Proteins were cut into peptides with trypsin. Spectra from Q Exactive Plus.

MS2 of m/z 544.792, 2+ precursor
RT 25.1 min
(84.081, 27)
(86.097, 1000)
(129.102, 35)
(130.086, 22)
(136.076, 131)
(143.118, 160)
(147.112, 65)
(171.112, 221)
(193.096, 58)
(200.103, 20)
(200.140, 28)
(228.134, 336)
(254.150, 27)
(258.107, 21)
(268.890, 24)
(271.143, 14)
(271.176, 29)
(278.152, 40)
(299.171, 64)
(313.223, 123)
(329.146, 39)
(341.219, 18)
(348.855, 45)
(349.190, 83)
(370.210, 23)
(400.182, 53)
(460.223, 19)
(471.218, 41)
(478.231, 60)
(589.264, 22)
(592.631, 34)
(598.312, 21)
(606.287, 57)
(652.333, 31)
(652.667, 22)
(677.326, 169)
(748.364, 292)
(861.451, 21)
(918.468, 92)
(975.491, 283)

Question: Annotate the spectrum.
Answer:
147.112 → y(1)
278.152 → y(2)
349.190 → y(3)
478.231 → y(4)
606.287 → y(5)
677.326 → y(6)
748.364 → y(7)
861.451 → y(8)
918.468 → y(9)
975.491 → y(10)
171.112 → b(2)
228.134 → b(3)
341.219 → b(4)
129.102 → y(1)-H2O
130.086 → y(1)-NH3
460.223 → y(4)-H2O
589.264 → y(5)-NH3
143.118 → a(2)
200.140 → a(3)
313.223 → a(4)
200.103 → internal AQ
258.107 → internal QE
299.171 → internal GGLA
329.146 → internal AQE
400.182 → internal AAQE
84.081 → K-NH3 immonium
86.097 → L/I immonium

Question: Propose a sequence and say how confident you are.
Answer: IGGLAAQEAMK (confidence 99%)